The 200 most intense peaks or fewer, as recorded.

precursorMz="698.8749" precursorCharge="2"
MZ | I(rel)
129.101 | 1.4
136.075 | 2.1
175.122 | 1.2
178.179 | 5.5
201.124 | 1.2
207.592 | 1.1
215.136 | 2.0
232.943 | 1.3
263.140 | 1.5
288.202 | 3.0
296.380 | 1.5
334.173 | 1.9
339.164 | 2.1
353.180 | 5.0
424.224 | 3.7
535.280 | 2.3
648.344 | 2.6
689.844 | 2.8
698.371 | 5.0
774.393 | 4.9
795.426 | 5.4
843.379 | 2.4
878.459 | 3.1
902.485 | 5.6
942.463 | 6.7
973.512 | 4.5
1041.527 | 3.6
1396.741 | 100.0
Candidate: [Gln->pyro-Glu]-QLQAAKDELELR
Estimated confidence: 99%
Elemental formula: C60H101N17O21
Error: -0.4 ppm
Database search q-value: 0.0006
Precursor neutral mass: 1395.735 Da
Order not shown by the fragments: Q1-Q3, D7-E10
Assignments:
175.122 → y1
288.202 → y2
353.180 → b3
424.224 → b4
774.393 → y6
902.485 → y7
973.512 → y8
1396.741 → precursor

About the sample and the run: Sample species: Drosophila melanogaster. S2 nuclear extract immunoprecipitated with antibody-coupled protein A Sepharose, SDS elution, TCA precipitation, SDC reduction/alkylation, trypsin digestion, SDB-RPS StageTip cleanup; nanoLC C18 reverse phase, Orbitrap Fusion Lumos, DDA with HCD. The sample: strain: S2 cells; material: nuclear extract; extract: immunoprecipitation eluate. Proteins were cut into peptides with trypsin. MS instrument: Orbitrap Fusion Lumos.